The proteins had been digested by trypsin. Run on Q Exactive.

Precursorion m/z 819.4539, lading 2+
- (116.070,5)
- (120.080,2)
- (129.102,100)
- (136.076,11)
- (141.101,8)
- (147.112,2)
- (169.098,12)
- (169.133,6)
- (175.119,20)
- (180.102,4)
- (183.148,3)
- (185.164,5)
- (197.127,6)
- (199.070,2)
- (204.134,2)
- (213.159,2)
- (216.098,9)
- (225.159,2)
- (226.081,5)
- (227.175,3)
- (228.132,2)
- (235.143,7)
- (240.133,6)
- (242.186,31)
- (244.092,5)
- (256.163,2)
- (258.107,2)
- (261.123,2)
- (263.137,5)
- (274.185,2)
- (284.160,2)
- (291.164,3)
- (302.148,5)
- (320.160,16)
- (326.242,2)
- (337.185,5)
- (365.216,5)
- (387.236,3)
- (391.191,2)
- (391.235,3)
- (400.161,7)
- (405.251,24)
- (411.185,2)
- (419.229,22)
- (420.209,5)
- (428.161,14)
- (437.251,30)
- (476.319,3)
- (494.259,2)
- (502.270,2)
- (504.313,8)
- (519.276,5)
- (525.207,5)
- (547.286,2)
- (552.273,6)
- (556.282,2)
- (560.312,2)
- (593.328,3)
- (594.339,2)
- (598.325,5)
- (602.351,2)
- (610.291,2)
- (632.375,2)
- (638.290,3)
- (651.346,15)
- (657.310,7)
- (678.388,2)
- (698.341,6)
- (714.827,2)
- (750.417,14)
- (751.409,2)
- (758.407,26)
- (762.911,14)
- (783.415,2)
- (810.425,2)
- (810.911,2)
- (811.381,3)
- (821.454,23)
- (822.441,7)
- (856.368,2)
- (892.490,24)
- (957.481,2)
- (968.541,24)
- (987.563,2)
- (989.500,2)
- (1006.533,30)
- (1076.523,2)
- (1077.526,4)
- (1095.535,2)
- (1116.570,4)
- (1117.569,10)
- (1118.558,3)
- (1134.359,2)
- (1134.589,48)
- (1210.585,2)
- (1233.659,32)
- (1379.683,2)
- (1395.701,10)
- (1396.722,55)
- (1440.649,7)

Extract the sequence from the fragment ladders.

A precursor at m/z 819.4539 with charge 2+ means a neutral mass of 1636.893 Da.

y series, C-terminal residue first, counted from water plus a proton (19.018):
y1 175.119: +156.101 = R
y2 274.185: +99.066 = V
y3 437.251: +163.066 = Y
y4 552.273: +115.022 = D
y5 651.346: +99.073 = V
y6 750.417: +99.071 = V
y7 821.454: +71.037 = A
y8 892.490: +71.036 = A
y9 1006.533: +114.043 = N
y10 1134.589: +128.056 = Q
y11 1233.659: +99.070 = V
y12 1396.722: +163.063 = Y
Taking the last y ion from MH+ leaves 241.18 = a mass that would fit K + L/I

b ladder from the N-terminus, baseline proton = 1.007:
b2 242.186: +241.179 = a mass that would fit K + L/I
b3 405.251: +163.065 = Y
b4 504.313: +99.062 = V
b5 632.375: +128.062 = Q
b ion 987.563: +355.188 = a gap, not read here

Sequence with mass gaps: <gap 241.179>YVQNAAVVDYVR.

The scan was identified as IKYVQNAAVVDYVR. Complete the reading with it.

241.179 = IK (calculated 241.179)
The peptide's calculated mass is 1636.894 Da.

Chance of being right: 99%
Fragment annotation: 175.119 is y1; 274.185 is y2; 437.251 is y3; 552.273 is y4; 651.346 is y5; 750.417 is y6; 821.454 is y7; 892.490 is y8; 1006.533 is y9; 1134.589 is y10; 1233.659 is y11; 1396.722 is y12; 762.911 is y13²⁺; 242.186 is b2; 405.251 is b3; 504.313 is b4; 632.375 is b5; 987.563 is b9; 989.500 is y9-NH3; 1116.570 is y10-H2O; 1117.569 is y10-NH3; 1379.683 is y12-NH3; 225.159 is b2-NH3; 387.236 is b3-H2O; 476.319 is a4; 228.132 is internal VQ; 235.143 is internal YV-CO; 263.137 is internal YV; 391.235 is internal KYV; 136.076 is Imm-Y